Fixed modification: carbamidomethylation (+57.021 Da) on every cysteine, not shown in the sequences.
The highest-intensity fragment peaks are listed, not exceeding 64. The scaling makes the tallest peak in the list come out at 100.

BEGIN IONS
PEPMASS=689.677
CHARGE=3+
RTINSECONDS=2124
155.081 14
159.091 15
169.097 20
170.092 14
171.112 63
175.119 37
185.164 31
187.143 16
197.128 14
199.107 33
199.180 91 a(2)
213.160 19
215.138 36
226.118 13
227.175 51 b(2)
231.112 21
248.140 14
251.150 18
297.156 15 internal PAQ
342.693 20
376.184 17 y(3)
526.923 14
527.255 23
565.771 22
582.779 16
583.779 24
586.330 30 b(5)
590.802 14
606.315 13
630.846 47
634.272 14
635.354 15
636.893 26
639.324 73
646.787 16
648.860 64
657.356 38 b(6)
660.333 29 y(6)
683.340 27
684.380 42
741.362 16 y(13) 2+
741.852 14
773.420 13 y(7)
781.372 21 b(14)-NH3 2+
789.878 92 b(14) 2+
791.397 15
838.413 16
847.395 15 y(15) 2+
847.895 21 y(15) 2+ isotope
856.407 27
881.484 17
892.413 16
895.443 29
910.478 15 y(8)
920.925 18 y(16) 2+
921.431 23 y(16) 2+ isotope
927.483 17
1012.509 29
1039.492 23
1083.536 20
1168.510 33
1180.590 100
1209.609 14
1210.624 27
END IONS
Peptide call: LLFDPAQNEEHIGNLNDK
Confidence: 99%
PTMs: none; Elemental formula: C90H139N25O31; Explained intensity: 29%; Bond coverage: 9 of 17; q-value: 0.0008; Neutral mass: 2066.009 Da; Order taken from the database: D4-P5, Q7-E10, G13-N14, N16-K18

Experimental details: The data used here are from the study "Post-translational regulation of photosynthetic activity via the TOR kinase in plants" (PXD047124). Sample species: Nicotiana benthamiana. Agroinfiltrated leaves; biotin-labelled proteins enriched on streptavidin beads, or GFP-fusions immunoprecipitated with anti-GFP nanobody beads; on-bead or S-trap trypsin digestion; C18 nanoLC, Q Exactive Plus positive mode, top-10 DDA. Conditions of this sample: material: leaf; treatment: AZD-8055 (TOR inhibitor); dose: 10 µM. Cleaved with trypsin. The method of fragmentation was HCD.